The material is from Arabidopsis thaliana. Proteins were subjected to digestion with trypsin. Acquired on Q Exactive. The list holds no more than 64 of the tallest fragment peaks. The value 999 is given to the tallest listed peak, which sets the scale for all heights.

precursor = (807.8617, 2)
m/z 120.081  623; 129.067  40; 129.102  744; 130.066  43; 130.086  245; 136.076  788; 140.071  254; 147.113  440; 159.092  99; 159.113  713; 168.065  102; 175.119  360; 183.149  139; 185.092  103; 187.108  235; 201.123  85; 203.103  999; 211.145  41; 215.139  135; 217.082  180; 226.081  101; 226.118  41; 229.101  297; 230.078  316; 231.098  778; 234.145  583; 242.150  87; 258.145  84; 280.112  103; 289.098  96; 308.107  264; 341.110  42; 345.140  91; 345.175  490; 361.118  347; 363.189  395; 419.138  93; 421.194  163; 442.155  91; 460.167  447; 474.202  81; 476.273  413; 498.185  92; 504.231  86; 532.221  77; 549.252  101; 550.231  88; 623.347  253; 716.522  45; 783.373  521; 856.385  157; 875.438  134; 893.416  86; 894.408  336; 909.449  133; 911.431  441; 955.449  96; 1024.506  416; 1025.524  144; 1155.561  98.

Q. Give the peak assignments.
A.
147.11	y1
234.15	y2
363.19	y3
476.27	y4
623.35	y5
783.37	y6
911.43	y7
1024.51	y8
1155.56	y9
231.10	b2
345.14	b3
460.17	b4
129.10	y1-H2O
130.09	y1-NH3
345.18	y3-H2O
893.42	y7-H2O
894.41	y7-NH3
442.16	b4-H2O
203.10	a2
217.08	internal ES
230.08	internal ND
242.15	internal LQ
280.11	internal C[+57.0215]F-CO
289.10	internal QC[+57.0215]
308.11	internal C[+57.0215]F
361.12	internal NDM
421.19	internal C[+57.0215]FI
474.20	internal NDML
549.25	internal LQC[+57.0215]F
550.23	internal C[+57.0215]FIE
120.08	imm F

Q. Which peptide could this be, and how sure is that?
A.
- TENDMLQC[+57.0215]FIESK | confident, 99%

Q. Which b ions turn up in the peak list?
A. b2, b3 and b4.

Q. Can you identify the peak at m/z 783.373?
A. The peak at m/z 783.373 is the ion y6, which here means the last 6 residues (CFIESK), charge 1+.

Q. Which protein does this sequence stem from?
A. Sterol 14-demethylase (CYP51G1, Q9SAA9), residues 254 to 266.